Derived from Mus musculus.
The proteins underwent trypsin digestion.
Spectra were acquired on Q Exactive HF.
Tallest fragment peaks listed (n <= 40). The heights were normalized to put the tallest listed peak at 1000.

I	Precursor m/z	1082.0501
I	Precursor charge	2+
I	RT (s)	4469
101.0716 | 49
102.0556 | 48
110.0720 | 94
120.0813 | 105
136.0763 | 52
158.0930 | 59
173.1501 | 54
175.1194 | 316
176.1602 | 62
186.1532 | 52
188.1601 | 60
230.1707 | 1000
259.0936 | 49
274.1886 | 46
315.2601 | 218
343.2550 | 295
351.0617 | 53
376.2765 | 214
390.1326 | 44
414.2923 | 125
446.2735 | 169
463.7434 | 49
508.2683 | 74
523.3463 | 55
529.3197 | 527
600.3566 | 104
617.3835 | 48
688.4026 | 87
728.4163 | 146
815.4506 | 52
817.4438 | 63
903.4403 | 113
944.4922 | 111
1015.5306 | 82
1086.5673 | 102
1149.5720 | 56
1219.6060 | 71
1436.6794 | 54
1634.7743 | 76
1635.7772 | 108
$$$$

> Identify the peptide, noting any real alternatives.
(+229.16)-LADAQSEAAMEEIEATVR
How sure: secure, 99%
Alternative assignments: none found

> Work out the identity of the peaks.
101.0716 -> Imm-Q, 102.0556 -> Imm-E, 158.0930 -> y1-NH3+, 175.1194 -> y1+, 230.1707 -> cleaved tag, 259.0936 -> internal-EE, 274.1886 -> y2+, 315.2601 -> a1+, 343.2550 -> b1+, 390.1326 -> internal-MEE, 414.2923 -> b2+, 446.2735 -> y4+, 529.3197 -> b3+, 600.3566 -> b4+, 688.4026 -> y6+, 728.4163 -> b5+, 815.4506 -> b6+, 817.4438 -> y7+, 944.4922 -> b7+, 1015.5306 -> b8+, 1086.5673 -> b9+, 1219.6060 -> y11+, 1634.7743 -> y15+, 1635.7772 -> y15+ isotope

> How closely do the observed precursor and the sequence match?
The calculated m/z comes out at 1082.0437, for an error of +5.9 ppm.

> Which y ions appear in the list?
y1, y2, y4, y6, y7, y11 and y15.